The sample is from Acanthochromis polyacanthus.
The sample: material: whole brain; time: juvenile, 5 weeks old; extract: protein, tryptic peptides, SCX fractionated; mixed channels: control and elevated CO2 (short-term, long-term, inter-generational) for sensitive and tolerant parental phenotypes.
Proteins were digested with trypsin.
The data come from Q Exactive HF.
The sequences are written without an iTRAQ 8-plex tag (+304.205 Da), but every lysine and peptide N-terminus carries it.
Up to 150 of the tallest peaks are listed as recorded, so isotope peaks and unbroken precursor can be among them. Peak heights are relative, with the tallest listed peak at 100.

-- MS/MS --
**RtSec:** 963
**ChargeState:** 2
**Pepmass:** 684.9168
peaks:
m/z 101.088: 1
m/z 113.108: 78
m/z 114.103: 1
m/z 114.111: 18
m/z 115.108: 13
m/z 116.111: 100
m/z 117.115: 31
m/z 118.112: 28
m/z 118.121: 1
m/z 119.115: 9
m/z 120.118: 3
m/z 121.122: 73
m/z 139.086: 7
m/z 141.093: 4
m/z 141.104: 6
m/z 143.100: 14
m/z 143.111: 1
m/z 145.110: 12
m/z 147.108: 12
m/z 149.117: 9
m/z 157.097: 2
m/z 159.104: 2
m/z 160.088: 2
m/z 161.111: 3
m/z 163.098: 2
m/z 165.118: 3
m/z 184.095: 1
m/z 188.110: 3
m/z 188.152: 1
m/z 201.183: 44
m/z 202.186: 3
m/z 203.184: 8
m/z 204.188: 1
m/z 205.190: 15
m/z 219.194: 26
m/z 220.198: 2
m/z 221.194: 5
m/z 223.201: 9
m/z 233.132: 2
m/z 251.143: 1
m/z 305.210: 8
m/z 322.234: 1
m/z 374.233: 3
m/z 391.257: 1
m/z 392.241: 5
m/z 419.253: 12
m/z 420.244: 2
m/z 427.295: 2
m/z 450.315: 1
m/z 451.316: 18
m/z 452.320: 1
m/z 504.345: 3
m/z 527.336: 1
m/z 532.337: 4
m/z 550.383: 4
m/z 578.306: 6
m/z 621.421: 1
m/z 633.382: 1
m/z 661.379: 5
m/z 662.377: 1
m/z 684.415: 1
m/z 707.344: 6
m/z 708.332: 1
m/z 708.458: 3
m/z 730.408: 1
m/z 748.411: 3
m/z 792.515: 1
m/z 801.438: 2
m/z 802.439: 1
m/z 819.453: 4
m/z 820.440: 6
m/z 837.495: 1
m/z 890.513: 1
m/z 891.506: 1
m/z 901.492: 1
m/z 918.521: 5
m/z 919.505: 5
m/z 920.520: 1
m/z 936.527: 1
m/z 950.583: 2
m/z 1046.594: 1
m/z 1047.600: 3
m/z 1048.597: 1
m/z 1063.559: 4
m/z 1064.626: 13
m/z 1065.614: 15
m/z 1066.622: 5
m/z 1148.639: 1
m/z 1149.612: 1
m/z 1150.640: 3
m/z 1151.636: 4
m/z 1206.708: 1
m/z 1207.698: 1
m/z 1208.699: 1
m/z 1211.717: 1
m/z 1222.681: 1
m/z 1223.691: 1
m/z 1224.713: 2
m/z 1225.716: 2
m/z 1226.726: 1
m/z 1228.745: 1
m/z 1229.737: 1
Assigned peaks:
- reporter ion, 113.108
- reporter ion, 114.103
- reporter ion, 114.111
- reporter ion, 115.108
- reporter ion, 116.111
- reporter ion, 117.115
- reporter ion, 118.112
- reporter ion, 118.121
- reporter ion, 119.115
- reporter ion, 120.118
- reporter ion, 121.122
- whole tag, 305.210
- a1, 391.257
- b1, 419.253
- y1, 451.316
- y1 13C, 452.320
- a2, 504.345
- b2, 532.337
- y2, 550.383
- y3, 621.421
- a3, 633.382
- b3, 661.379
- b3 13C, 662.377
- y4, 708.458
- b4-H2O, 730.408
- b4, 748.411
- b5-H2O, 801.438
- b5-H2O 13C, 802.439
- b5, 819.453
- y5, 837.495
- b6-NH3, 901.492
- b6, 918.521
- y6, 950.583
Sequence: NLESAVK (0.99)
Mods: only the fixed ones | Chemical formula: C46[13C]14H105N15[15N]2O18 | Calculated monoisotopic mass: 1367.8234 Da | Precursor mass error: -3.2 ppm | Explained intensity: 59% | Bonds covered: 6 of 6 | Observed mass: 1367.819 Da | Residues whose order the peaks leave open: none